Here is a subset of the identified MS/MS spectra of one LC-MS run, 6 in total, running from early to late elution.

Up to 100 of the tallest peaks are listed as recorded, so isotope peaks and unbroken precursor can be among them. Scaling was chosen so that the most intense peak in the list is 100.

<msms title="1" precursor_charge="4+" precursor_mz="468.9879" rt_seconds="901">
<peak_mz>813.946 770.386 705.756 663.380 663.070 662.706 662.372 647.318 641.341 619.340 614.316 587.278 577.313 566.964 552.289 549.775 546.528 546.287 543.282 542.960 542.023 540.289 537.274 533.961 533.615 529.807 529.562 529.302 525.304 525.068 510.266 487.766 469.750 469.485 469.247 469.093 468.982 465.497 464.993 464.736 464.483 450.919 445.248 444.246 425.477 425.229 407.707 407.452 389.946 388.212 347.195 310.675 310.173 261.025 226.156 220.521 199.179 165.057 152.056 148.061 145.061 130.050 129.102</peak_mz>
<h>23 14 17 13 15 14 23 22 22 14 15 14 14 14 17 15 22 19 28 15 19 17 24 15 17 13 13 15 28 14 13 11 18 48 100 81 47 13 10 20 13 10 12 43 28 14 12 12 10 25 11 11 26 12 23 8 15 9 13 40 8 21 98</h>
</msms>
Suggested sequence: (-17.03)-QERLHKAQEEHRTVE
Reliability: 99%
Source protein: Stromal interaction molecule 1 (STIM1, Q13586) | Protein's organism: Homo sapiens
What each peak is:
y1	148.061
y5	641.341
y6	770.386
y9++	549.775
b4	510.266
b5	647.318
b6++	388.212
b8++	487.766
b9++	552.289
y1-H2O	130.050
b9-H2O++	543.282
p-H2O++++	464.483
p-NH3++++	464.736

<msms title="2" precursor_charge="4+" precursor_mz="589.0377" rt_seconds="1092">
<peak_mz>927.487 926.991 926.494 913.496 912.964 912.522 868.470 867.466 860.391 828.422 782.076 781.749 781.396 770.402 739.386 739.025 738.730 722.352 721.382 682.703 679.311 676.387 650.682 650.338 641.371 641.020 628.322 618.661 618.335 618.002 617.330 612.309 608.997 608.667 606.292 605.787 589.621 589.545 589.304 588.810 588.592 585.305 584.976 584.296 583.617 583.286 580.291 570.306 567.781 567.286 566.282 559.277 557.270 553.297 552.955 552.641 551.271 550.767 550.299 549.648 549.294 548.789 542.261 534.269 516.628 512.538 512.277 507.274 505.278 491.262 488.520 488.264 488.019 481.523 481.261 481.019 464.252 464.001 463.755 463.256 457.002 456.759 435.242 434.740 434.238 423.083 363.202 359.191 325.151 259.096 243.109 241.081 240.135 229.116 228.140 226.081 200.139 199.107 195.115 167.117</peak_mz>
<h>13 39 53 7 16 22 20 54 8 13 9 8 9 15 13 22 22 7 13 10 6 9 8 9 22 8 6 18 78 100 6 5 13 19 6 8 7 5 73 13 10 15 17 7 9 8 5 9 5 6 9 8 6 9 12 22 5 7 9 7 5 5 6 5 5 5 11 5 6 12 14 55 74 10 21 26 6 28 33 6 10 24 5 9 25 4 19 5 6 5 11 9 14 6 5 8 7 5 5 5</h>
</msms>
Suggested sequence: EKTPKDESANQEEPEARVPAQ
Reliability: 99%
Source protein: Vasodilator-stimulated phosphoprotein (VASP, P50552) | Protein's organism: Homo sapiens
What each peak is:
y6	641.371
y7	770.402
y8	867.466
y8++	434.238
b3	359.191
b7	828.422
b10++	550.767
b12++	679.311
y5-NH3	553.297
b2-H2O	240.135
b10-NH3++	542.261
b11-H2O++	605.787
y8++ isotope	434.740
y8++ 2nd isotope	435.242
b10++ isotope	551.271
b11-H2O++ isotope	606.292
y8 isotope	868.470

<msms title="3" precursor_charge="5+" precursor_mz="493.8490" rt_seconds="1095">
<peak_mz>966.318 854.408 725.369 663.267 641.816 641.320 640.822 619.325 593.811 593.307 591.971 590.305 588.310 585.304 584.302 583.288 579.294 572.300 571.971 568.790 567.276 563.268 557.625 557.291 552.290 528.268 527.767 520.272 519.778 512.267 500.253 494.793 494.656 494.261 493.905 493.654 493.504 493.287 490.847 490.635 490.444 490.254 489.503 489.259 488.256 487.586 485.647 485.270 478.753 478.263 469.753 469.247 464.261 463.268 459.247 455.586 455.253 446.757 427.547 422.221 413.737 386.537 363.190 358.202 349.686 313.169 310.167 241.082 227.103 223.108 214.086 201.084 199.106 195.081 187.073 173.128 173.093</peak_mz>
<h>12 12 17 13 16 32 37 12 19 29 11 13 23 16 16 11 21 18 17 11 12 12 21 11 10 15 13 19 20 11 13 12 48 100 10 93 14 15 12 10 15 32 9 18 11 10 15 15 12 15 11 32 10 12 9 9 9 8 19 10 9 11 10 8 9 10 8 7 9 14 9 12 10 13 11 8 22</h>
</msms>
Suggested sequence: GGRRAEAKETEPESLEHVRGQE
Reliability: 90%
Source protein: Apolipoprotein B receptor (APOBR, Q0VD83) | Protein's organism: Homo sapiens
What each peak is:
y5	588.310
y6	725.369
y6++	363.190
y7	854.408
y9++	527.767
y11++	640.822
y11+++	427.547
b7++	349.686
b8++	413.737
b9++	478.263
b11++	593.307
b14+++	500.253
y10-H2O++	583.288
b9-H2O++	469.247
b10-H2O++	519.778
b10-NH3++	520.272
b11-H2O++	584.302
p-H2O^5	490.254
p-NH3^5	490.444
b9-H2O++ isotope	469.753
y9++ isotope	528.268
b11++ isotope	593.811
y11++ isotope	641.320
y11++ 2nd isotope	641.816

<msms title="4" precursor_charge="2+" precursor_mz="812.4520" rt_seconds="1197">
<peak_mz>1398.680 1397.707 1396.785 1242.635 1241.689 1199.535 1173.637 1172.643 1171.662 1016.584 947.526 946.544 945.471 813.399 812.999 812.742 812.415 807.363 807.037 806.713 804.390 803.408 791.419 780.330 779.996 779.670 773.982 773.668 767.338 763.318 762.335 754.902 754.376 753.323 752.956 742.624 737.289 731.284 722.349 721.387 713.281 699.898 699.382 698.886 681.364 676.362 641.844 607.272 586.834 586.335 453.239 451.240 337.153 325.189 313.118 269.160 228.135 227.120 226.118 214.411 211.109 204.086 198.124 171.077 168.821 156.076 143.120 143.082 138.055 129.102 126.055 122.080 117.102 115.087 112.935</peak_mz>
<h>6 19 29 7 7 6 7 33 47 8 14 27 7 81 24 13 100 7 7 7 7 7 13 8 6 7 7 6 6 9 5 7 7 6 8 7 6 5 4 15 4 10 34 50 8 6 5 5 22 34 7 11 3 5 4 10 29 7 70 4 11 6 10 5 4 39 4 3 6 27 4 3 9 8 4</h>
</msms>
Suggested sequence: VQPQPQPKPQVQLH
Reliability: 99%
Source protein: Zyxin (ZYX, Q15942) | Protein's organism: Homo sapiens
What each peak is:
y1	156.076
y2	269.160
y6	721.387
y8	946.544
y10	1171.662
y10++	586.335
y12	1396.785
y12++	698.886
b2	228.135
b3	325.189
b4	453.239
y11-NH3++	641.844
b2-NH3	211.109
y10++ isotope	586.834
y12++ isotope	699.382

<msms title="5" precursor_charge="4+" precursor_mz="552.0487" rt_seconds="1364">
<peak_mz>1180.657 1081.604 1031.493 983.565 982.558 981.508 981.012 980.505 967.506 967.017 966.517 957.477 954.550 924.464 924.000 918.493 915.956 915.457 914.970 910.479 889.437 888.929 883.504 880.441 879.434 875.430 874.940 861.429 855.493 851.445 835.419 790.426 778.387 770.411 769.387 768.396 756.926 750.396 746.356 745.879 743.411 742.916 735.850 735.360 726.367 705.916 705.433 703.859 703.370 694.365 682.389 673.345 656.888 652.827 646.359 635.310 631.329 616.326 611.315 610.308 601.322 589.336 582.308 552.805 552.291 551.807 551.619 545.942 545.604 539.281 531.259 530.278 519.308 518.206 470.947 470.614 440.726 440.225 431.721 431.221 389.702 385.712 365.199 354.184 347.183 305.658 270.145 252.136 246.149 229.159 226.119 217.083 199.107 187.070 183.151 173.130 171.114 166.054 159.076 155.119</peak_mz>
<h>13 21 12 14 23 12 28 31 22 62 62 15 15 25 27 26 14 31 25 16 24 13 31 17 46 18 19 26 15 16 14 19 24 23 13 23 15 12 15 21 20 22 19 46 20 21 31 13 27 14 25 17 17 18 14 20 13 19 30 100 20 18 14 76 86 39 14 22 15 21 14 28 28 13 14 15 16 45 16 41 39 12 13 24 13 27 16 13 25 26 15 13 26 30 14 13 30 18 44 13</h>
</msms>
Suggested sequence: TRHSQPATPTPLQSRTSIVQ
Reliability: 99%
Source protein: PDZ and LIM domain protein 7 (PDLIM7, Q9NR12) | Protein's organism: Homo sapiens
What each peak is:
y2	246.149
y7	790.426
y8	918.493
b5	610.308
b5++	305.658
b6++	354.184
b7	778.387
b7++	389.702
b8	879.434
b8++	440.225
b10++	539.281
b17+++	616.326
b18++	980.505
y5-NH3	530.278
b8-H2O	861.429
b8-H2O++	431.221
b17-H2O++	914.970
b17-NH3++	915.457
a5	582.308
a7	750.396
a8	851.445
internal-PAT-H2O	252.136
internal-PAT	270.145
b8-H2O++ isotope	431.721
b8++ isotope	440.726
b5 isotope	611.315
b8 isotope	880.441
b17-NH3++ isotope	915.956
b18++ isotope	981.012
b18++ 2nd isotope	981.508

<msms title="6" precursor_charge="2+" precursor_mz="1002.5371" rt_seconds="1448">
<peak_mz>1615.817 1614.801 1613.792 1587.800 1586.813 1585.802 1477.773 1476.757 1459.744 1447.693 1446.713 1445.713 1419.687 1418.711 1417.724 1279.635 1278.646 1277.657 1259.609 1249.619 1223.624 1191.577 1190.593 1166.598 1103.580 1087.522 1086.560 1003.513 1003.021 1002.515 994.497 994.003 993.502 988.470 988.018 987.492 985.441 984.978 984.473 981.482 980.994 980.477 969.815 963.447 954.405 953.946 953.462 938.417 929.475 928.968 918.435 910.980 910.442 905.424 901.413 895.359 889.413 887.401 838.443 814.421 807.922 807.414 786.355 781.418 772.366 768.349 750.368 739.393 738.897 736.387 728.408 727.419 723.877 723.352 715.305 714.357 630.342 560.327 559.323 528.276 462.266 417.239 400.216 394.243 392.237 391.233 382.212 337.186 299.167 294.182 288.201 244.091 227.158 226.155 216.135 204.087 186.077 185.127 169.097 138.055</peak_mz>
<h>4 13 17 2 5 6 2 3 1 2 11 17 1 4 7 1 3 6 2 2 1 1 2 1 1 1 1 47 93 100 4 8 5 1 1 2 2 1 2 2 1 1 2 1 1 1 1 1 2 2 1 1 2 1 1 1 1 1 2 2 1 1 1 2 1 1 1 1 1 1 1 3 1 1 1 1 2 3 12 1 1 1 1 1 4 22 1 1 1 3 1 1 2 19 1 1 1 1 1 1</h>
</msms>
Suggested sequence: LANTQPRGPPASSPAPAPKF
Reliability: 99%
Source protein: Zyxin (ZYX, Q15942) | Protein's organism: Homo sapiens
What each peak is:
y2	294.182
y3	391.233
y4	462.266
y5	559.323
y7	727.419
y12	1166.598
y13	1223.624
y15	1476.757
y15++	738.897
b2	185.127
b3	299.167
b4	400.216
b5	528.276
b7	781.418
b8	838.443
b11	1103.580
b13	1277.657
b15	1445.713
b17++	807.414
y15-NH3	1459.744
b4-H2O	382.212
b11-NH3	1086.560
b15-H2O++	714.357
b19-H2O++	910.980
p-NH3++	994.003
internal-PAPA	337.186
internal-PAPK	394.243
y3 isotope	392.237
y5 isotope	560.327
y15++ isotope	739.393
b17++ isotope	807.922
p-NH3++ isotope	994.497
b15 isotope	1446.713
y15 isotope	1477.773

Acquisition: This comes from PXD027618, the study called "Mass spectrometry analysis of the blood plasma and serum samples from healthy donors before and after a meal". Organism: Homo sapiens. Serum mixed with guanidine hydrochloride; peptides separated from proteins by 10 kDa ultrafiltration; desalted on C18 SPE; nano-LC-MS/MS on Q Exactive HF, label-free. Sample conditions: material: blood serum; clinical group: healthy; extract: endogenous peptides (below 10 kDa ultrafiltrate, C18 desalted). Prep note: protease digestion skipped. The instrument used was Q Exactive HF.